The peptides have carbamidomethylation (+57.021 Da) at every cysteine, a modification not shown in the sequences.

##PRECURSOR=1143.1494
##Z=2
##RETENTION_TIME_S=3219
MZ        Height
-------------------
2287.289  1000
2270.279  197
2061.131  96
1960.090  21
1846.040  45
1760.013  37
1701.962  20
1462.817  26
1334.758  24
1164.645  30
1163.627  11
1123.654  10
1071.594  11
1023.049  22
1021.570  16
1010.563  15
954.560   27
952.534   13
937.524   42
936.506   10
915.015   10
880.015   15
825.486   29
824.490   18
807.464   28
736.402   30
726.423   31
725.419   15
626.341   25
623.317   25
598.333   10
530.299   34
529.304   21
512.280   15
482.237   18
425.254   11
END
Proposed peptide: IITNSPVVQGINISLLNTNFK
Probability correct: 90%
Competing matches: none close
Error: +2.3 ppm; Bonds covered: 9 of 20; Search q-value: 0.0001; Protein: TonB-dependent receptor, plug (Fjoh_0928, A5FLE9); Position in protein: 25-45; Organism: Flavobacterium johnsoniae; Order not shown by the fragments: I1-S5, G10-I11, N12-I13, S14-L15, N17-K21
Peak assignments:
mz,ion
1760.01,b17-NH3+
736.40,y6+
807.46,b8-NH3+
623.32,y5+
626.34,b6+
529.30,b5+
824.49,b8+
725.42,b7+
512.28,b5-NH3+
952.53,b9+
1163.63,y10+
936.51,y8+

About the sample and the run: The sample derives from Flavobacterium johnsoniae. Enzyme: trypsin. MS used: timsTOF Pro.